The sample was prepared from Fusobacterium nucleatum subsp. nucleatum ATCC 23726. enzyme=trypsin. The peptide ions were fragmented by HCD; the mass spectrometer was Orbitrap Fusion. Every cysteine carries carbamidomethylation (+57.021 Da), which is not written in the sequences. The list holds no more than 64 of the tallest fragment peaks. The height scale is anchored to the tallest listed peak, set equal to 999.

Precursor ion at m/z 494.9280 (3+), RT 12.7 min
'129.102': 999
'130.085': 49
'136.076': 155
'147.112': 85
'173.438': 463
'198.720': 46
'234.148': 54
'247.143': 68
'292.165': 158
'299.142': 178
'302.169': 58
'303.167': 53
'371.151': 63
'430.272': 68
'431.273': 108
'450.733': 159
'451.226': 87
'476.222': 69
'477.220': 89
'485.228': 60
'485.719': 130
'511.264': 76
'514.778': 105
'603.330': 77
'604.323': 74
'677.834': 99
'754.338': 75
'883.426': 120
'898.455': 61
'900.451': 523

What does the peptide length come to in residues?
Residue count: 12.

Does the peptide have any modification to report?
The answer is no.

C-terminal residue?
Lysine, K.

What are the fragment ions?
mz,ion
147.112,y(1) +K
900.451,y(8)
450.733,y(8)^2
514.778,y(9)^2 +K
677.834,y(11)^2 +YY
292.165,b(2) +KY
604.323,b(10)^2
129.102,y(1)-18
130.085,y(1)-17
883.426,y(8)-17
511.264,int(PGNNK)
136.076,immonium Y

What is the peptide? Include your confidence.
KYYKPGNNKNEK
Match probability: 99%
Other contenders: none

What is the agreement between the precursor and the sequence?
The expected m/z is 494.9282, making the error -0.3 ppm.

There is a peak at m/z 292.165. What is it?
m/z 292.165 represents b(2), namely the first 2 residues (KY), charge 1+.

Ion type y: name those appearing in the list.
y1, y8, y9 and y11.